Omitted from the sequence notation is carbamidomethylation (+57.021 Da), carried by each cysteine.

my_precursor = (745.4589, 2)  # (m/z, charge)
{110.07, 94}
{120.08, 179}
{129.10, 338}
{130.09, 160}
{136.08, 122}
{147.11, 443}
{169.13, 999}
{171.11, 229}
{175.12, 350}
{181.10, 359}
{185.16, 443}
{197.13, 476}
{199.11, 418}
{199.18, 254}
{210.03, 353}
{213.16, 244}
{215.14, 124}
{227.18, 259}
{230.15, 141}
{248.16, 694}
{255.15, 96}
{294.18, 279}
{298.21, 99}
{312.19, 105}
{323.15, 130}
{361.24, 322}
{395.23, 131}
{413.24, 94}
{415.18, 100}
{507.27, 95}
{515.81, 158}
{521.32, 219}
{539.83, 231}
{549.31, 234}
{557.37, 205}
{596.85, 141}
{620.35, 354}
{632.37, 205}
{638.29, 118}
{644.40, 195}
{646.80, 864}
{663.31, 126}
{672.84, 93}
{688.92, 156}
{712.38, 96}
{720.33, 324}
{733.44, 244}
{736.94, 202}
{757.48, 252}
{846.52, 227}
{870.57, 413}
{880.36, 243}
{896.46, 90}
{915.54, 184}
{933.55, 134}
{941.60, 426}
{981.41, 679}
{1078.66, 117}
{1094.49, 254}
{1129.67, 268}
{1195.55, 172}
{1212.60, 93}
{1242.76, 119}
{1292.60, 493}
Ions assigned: y1 (147.11), y2 (248.16), y3 (361.24), y5 (557.37), y6 (644.40), y7 (757.48), y8 (870.57), y9 (941.60), y10 (1078.66), y10++ (539.83), y11++ (596.85), y12++ (632.37), y13++ (688.92), b2 (227.18), b3 (298.21), b5 (549.31), b6 (620.35), b7 (733.44), b8 (846.52), b9 (933.55), b10++ (515.81), b11 (1129.67), b12 (1242.76), y1-H2O (129.10), y1-NH3 (130.09), y2-H2O (230.15), b4-NH3 (395.23), b9-H2O (915.54), a2 (199.18), a5 (521.32), parent-NH3++ (736.94), internal PV-CO (169.13), internal VI-CO (185.16), internal PV (197.13), internal VI (213.16), internal IT (215.14), internal ANH (323.15), imm H (110.07)
Plausible peptides:
* ILANHAILSPVITK (99%)
PTMs: none
Chemical formula: C69H120N18O18
Calculated monoisotopic mass: 1488.9028 Da
Backbone bonds with an ion: 13 of 13
Source protein: Glycosyl transferase family 1 domain-containing protein (PLOB_00045706, A0ABN8N6B5)
Location: 126-139
Residues the ladder does not order: none

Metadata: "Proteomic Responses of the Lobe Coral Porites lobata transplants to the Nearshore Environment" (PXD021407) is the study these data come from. The sample was prepared from Porites lobata. Conditions of this sample: material: coral fragment; extract: host S9 post-mitochondrial protein fraction, tryptic digest. The proteins were cleaved with trypsin. Instrument = Q Exactive; fragmentation = HCD.